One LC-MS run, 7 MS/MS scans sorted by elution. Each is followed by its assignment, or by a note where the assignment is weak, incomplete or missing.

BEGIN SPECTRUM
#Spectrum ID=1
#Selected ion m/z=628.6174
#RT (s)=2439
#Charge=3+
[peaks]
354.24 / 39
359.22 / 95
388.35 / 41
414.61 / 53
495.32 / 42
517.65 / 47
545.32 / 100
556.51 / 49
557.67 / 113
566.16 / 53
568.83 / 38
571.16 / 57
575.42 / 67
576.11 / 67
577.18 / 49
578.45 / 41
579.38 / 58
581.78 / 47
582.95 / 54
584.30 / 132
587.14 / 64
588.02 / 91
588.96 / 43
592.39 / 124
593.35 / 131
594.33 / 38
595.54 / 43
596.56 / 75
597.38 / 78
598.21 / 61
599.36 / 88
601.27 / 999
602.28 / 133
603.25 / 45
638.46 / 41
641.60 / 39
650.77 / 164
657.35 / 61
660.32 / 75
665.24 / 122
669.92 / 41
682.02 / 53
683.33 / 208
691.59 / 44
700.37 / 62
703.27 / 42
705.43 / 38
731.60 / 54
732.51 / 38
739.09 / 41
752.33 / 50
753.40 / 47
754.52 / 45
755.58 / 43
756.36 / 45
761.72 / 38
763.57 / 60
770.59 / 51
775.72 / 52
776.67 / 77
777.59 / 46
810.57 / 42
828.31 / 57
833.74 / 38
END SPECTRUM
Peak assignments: 359.22: y3 | 545.32: y5 | 660.32: y6 | 828.31: y8 | 557.67: y11²⁺ | 601.27: y12²⁺ | 650.77: y13²⁺ | 584.30: b5 | 683.33: b6 | 592.39: y12-H2O²⁺
Candidates:
1) ASYYVVSGNDPAN[Deamidated]GEPSR, confident, 98%
Matched intensity: 41%

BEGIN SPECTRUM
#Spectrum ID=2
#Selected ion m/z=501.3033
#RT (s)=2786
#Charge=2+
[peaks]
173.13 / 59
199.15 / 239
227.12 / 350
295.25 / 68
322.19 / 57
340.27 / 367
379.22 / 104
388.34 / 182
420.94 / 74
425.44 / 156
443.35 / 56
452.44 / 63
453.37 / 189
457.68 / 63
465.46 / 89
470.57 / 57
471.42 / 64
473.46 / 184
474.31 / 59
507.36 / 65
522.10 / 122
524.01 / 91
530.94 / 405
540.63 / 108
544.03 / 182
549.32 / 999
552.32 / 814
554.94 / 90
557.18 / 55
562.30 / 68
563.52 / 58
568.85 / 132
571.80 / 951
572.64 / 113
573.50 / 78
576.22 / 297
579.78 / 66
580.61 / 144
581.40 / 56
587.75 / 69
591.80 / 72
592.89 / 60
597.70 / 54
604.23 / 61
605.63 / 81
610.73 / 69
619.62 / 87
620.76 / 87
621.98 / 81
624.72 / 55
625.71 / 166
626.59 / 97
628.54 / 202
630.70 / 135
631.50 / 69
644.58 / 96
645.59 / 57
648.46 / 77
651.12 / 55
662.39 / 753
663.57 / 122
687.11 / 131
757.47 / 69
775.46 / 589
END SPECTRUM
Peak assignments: 549.32: y5 | 662.39: y6 | 775.46: y7 | 388.34: y7²⁺ | 227.12: b2 | 340.27: b3 | 453.37: b4 | 757.47: y7-H2O | 322.19: b3-H2O | 199.15: a2 | 663.57: y6 isotope
Candidates:
1) LLIIGTTS[Formyl]R, unlikely, 15%
2) LLIIGT[Formyl]TSR, unlikely, 10%
3) LLIIGTT[Formyl]SR, unlikely, 10%
4) something unlisted, likely, 65%

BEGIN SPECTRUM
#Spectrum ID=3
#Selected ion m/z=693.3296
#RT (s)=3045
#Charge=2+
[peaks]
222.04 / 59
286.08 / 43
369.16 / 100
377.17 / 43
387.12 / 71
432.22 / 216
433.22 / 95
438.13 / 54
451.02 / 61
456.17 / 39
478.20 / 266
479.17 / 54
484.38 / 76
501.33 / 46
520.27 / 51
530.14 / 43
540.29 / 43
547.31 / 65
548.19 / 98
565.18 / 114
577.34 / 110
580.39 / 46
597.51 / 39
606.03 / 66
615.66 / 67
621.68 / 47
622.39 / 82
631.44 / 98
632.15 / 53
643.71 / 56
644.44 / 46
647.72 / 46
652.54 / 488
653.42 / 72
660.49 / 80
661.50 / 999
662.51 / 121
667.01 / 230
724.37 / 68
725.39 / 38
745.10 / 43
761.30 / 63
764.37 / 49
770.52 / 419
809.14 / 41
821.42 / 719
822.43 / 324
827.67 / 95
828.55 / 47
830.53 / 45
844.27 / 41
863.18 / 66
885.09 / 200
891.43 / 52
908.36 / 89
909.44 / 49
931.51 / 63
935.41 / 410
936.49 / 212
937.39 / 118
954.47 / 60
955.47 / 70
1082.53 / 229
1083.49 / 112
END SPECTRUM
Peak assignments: 377.17: y3 | 478.20: y4 | 577.34: y5 | 724.37: y6 | 821.42: y7 | 935.41: y8 | 1082.53: y9 | 565.18: b4 | 908.36: b7 | 286.08: b2-H2O | 547.31: b4-H2O | 548.19: b4-NH3 | 891.43: b7-NH3 | 479.17: y4 isotope | 725.39: y6 isotope | 822.43: y7 isotope | 909.44: b7 isotope | 936.49: y8 isotope | 1083.49: y9 isotope
Candidates:
1) [Formyl]-M[Oxidation]KFNPFVTSDR, likely, 65%
2) M[Oxidation]K[Formyl]FNPFVTSDR, unlikely, 25%

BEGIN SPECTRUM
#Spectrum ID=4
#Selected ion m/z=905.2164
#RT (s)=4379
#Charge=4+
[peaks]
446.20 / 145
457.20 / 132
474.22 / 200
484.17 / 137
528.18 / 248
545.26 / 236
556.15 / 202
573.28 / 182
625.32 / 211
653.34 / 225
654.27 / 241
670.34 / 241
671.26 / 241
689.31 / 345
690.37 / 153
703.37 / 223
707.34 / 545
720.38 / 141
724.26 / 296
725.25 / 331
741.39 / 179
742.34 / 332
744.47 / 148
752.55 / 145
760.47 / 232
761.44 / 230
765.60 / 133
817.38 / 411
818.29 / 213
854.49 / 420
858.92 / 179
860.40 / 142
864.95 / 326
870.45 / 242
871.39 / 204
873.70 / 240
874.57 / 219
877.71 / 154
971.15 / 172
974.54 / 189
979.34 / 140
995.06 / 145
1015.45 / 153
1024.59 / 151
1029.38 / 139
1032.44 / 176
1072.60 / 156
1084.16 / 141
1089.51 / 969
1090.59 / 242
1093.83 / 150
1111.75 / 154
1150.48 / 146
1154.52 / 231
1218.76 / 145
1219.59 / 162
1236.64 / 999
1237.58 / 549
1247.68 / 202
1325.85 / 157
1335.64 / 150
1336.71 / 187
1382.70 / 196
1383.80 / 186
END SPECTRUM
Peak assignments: 707.34: y6 | 854.49: y7 | 1024.59: y9 | 625.32: b6 | 1111.75: b19²⁺ | 1247.68: b22²⁺ | 1325.85: b24²⁺ | 720.38: b7-H2O
Candidates:
1) GQIINVLNKEDPDWWKGEVSGQVGLFPSNYVK picked at isotope +1, probable, 90%
Matched intensity: 13%; Protein: Intersectin-1 (Itsn1, Q9Z0R4); Position in protein: 1172-1203; Organism: Mus musculus

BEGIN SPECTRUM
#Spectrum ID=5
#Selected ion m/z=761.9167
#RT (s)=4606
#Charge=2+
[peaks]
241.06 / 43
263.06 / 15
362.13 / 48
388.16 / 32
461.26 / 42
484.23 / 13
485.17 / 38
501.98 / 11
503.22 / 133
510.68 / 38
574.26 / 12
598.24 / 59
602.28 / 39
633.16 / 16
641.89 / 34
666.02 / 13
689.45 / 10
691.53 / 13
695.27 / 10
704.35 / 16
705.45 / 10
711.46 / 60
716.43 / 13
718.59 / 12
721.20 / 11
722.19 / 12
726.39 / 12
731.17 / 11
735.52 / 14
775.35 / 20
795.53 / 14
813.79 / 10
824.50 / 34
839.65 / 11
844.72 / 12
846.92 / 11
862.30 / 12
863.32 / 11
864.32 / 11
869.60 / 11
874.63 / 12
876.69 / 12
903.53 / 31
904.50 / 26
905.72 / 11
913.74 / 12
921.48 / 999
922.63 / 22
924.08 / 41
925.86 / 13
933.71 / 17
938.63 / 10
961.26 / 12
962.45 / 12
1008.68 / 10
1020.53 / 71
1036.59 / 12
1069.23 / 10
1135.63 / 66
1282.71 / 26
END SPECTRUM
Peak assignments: 598.24: y5 | 711.46: y6 | 824.50: y7 | 921.48: y8 | 461.26: y8²⁺ | 1020.53: y9 | 510.68: y9²⁺ | 1135.63: y10 | 1282.71: y11 | 641.89: y11²⁺ | 241.06: b2 | 388.16: b3 | 503.22: b4 | 602.28: b5 | 903.53: y8-H2O | 485.17: b4-H2O | 922.63: y8 isotope
Candidates:
1) [Formyl]-LVFDVPLLNEHAK, probable, 85%
2) something unlisted, unlikely, 15%
Matched intensity: 75%

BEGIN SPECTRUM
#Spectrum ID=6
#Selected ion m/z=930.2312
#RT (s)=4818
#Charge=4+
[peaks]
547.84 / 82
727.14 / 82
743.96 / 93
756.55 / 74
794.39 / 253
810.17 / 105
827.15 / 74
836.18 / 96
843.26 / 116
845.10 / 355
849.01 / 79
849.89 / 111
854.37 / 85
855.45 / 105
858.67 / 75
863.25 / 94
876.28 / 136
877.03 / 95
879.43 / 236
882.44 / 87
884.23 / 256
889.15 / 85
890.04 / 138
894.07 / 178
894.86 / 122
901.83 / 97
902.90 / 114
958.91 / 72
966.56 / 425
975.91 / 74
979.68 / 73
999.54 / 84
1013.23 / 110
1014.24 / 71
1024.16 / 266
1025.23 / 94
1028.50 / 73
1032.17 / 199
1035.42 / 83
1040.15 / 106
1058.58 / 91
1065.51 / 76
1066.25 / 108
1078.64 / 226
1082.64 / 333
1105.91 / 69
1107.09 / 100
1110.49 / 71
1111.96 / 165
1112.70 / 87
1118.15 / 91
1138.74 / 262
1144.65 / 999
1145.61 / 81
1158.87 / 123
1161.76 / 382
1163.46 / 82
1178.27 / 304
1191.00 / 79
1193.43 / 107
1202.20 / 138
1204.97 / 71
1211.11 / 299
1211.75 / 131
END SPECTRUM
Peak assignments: 845.10: y15²⁺ | 966.56: y18²⁺ | 1032.17: y19²⁺ | 1082.64: y20²⁺ | 1118.15: y21²⁺ | 1161.76: y22²⁺ | 1211.11: y23²⁺ | 1144.65: y32³⁺ | 1178.27: y33³⁺ | 1065.51: b21²⁺ | 1028.50: b10-H2O | 1202.20: y34³⁺ or y23-H2O²⁺
Candidates:
1) LATPTYGDLNHLVSATMSGVTTSLRFPGQLNADLR picked at isotope +1, likely, 80%
2) LATPTYGDLN[Deamidated]HLVSATMSGVTTSLRFPGQLNADLR, unlikely, 10%
3) something unlisted, unlikely, 10%
Protein: Tubulin beta-3 chain (Tubb3, Q9ERD7); Position in protein: 217-251; Organism: Mus musculus

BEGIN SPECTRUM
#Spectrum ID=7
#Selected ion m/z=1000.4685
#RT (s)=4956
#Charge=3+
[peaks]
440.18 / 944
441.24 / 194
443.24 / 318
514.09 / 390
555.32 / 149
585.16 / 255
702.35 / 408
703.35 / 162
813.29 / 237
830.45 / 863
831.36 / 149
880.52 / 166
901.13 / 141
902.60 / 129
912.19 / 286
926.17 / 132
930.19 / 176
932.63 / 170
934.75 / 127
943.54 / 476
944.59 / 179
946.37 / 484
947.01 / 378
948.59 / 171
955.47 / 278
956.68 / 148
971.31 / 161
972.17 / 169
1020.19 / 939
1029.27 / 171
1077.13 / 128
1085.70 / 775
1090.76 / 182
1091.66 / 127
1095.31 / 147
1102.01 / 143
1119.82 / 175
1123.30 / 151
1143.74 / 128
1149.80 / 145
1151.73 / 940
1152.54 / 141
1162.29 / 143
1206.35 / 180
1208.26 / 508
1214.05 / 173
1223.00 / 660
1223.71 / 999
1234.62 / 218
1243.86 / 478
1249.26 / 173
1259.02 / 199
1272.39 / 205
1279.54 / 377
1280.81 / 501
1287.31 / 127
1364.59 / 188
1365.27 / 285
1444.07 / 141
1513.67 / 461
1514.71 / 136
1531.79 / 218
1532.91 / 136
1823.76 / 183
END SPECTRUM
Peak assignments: 440.18: y4 | 555.32: y5 | 702.35: y6 | 830.45: y7 | 943.54: y8 | 1090.76: y9 | 1151.73: y19²⁺ | 1208.26: y20²⁺ | 1243.86: y21²⁺ | 1279.54: y22²⁺ | 443.24: b4 | 514.09: b5 | 585.16: b6 | 1531.79: b14 | 912.19: b16²⁺ | 955.47: b17²⁺ | 1029.27: b18²⁺ | 1085.70: b19²⁺ | 1149.80: b20²⁺ | 1223.00: b21²⁺ | 1280.81: b22²⁺ | 1364.59: b24²⁺ | 1234.62: y21-H2O²⁺ | 1513.67: b14-H2O | 1020.19: b18-H2O²⁺ | 1214.05: b21-H2O²⁺ | 946.37: b17-H2O²⁺ or a9 | 441.24: y4 isotope | 703.35: y6 isotope | 831.36: y7 isotope | 944.59: y8 isotope | 1091.66: y9 isotope | 1514.71: b14-H2O isotope | 1532.91: b14 isotope
Candidates:
1) C[Carbamidomethyl]GN[Ammonia-loss]QAAIM[Oxidation]ELDDTLKYSFLQFDPAPR, possible, 45%
2) C[Carbamidomethyl]GNQ[Ammonia-loss]AAIM[Oxidation]ELDDTLKYSFLQFDPAPR, unlikely, 25%
3) something unlisted, unlikely, 30%

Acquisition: The study covers Mus musculus and Rattus norvegicus. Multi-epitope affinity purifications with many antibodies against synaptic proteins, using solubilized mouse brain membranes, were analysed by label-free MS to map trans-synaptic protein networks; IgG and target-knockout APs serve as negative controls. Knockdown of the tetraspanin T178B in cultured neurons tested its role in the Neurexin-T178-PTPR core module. Experimental condition: material: brain membrane fraction; treatment: affinity purification with anti-GBRG2; method: Orbitrap Elite, CID top10. Cleaved with trypsin. The fragment scans are low resolution (about ±0.5 m/z).